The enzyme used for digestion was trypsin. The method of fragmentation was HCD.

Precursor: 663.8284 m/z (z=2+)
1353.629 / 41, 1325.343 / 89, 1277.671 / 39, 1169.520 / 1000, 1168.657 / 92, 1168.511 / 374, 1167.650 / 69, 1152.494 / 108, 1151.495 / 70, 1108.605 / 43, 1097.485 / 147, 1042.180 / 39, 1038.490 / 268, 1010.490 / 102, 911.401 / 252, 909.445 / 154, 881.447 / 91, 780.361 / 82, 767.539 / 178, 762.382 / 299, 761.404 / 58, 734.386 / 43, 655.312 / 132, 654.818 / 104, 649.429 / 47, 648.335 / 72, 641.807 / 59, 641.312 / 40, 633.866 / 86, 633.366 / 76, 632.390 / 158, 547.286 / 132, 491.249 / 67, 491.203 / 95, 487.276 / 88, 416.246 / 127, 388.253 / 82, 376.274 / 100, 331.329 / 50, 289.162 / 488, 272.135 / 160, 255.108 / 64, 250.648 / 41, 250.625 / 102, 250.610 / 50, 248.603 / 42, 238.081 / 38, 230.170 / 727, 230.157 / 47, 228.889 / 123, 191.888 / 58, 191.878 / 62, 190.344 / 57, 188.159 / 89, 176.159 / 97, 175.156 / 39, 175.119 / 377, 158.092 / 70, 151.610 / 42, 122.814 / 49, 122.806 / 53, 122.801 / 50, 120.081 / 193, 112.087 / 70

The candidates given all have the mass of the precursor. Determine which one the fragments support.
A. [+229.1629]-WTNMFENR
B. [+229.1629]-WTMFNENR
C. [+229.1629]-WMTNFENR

[+229.1629]-WMTNFENR, labeled C.

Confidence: 0.99
Peak identities:
immonium R-NH3	112.087
immonium F	120.081
y1-NH3	158.092
y1	175.119
intact tag	230.170
y2-NH3	272.135
y2	289.162
a1	388.253
b1	416.246
b2	547.286
b3	648.335
precursor-H2O++	654.818
precursor-NH3++	655.312
a4	734.386
b4	762.382
y6	780.361
a5	881.447
b5	909.445
y7	911.401
a6	1010.490
b6	1038.490